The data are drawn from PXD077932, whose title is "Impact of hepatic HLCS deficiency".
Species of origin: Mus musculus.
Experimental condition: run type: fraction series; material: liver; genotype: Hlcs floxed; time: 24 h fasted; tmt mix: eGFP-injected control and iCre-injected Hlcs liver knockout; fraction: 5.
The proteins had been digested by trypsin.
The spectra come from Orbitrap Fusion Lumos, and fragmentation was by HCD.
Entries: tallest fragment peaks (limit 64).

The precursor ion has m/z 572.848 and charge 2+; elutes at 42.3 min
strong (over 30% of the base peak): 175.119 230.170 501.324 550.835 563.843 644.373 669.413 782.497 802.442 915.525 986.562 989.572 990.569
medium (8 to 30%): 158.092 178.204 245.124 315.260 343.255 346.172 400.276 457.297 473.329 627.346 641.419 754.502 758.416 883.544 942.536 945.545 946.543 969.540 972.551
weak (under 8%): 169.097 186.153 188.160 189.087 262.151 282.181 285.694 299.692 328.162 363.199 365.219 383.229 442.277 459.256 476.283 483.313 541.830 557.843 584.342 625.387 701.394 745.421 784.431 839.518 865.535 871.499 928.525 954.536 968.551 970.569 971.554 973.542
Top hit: (+229.16)-LGTPALTSR - almost certain, 99%
Mods: a TMT 6/10/11-plex tag on the N-terminus
Formula: C47[13C]4H90N13[15N]O15
Calculated monoisotopic mass: 1143.6815 Da
Matched intensity: 58%
Bond coverage: 7 of 8
Protein match: Serine hydroxymethyltransferase, cytosolic (Shmt1, P50431)
Protein positions: 397-405
Order not shown by the fragments: P4-A5
What each peak is: b5 (669.41), cleaved tag (230.17), y8 (802.44), b3 (501.32), b6 (782.50), y6 (644.37), y1 (175.12), parent-H2O++ (563.84), b1 (343.26), a1 (315.26), a5 (641.42), a6 (754.50), a3 (473.33), b2 (400.28), y2-NH3 (245.12), b7 (883.54), y6-NH3 (627.35), y3-NH3 (346.17), y1-NH3 (158.09), PAL internal (282.18), y2 (262.15), y7 (745.42), y8-H2O (784.43), PA internal (169.10), b3-H2O (483.31), b7-H2O (865.54), b8 (970.57), TPAL internal (383.23), TS internal (189.09), y4-NH3 (459.26), y3 (363.20), y4 (476.28)